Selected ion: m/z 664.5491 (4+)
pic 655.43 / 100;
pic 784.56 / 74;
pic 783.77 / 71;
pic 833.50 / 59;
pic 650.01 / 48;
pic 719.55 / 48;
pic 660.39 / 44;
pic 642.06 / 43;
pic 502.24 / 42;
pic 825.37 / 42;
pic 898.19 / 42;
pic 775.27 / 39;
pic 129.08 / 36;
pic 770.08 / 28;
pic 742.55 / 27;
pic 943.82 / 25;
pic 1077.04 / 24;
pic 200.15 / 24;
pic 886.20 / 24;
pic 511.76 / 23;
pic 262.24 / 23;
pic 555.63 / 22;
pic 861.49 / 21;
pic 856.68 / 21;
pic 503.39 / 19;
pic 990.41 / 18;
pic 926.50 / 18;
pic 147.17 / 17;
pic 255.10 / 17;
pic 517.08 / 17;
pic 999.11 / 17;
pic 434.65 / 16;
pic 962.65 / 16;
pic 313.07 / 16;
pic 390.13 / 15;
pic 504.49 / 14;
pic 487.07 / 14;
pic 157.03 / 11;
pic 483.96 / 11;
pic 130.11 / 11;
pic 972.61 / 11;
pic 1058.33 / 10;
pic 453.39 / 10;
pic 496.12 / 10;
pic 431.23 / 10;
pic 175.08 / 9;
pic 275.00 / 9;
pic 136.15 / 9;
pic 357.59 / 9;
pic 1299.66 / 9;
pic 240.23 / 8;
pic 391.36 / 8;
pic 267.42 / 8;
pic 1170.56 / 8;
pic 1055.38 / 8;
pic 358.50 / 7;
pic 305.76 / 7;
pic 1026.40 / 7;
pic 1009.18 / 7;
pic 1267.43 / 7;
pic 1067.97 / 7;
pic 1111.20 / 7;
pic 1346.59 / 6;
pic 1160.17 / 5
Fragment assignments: 147.17 (y1+), 262.24 (y2+), 390.13 (y3+), 861.49 (y7+), 990.41 (y8+), 496.12 (y8++), 1346.59 (y11+), 886.20 (y15++), 943.82 (y16++), 1058.33 (y18++), 655.43 (b12++), 719.55 (b13++), 783.77 (b14++), 833.50 (b15++), 898.19 (b16++), 962.65 (b17++), 1026.40 (b18++), 1077.04 (b19++), 129.08 (y1-H2O+), 972.61 (y8-H2O+), 1067.97 (b19-H2O++), 642.06 (b17+++ or b6+), 660.39 (precursor-H2O++++)
Suggested sequence: HSSTQTQDGHDDQEVEEQTLKDK
Confidence: 99%
Modified residues: none
Calculated mass: 2654.1692 Da
Precursor error: -0.7 ppm
Backbone bonds with an ion: 14 of 22
From protein: A-kinase anchor protein 9 (Akap9, Q70FJ1)
Residues: 1641-1663
Species: Mus musculus
Precursor neutral mass: 2654.167 Da

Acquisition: The sample under study is from Mus musculus. Sample details: strain: Swiss; material: brain synaptic membrane fraction; time: postnatal day 15. Cleavage enzyme: trypsin. The peptide ions were fragmented by HCD; the mass spectrometer was Orbitrap Fusion. MS2 resolution: low (0.5 m/z tolerance).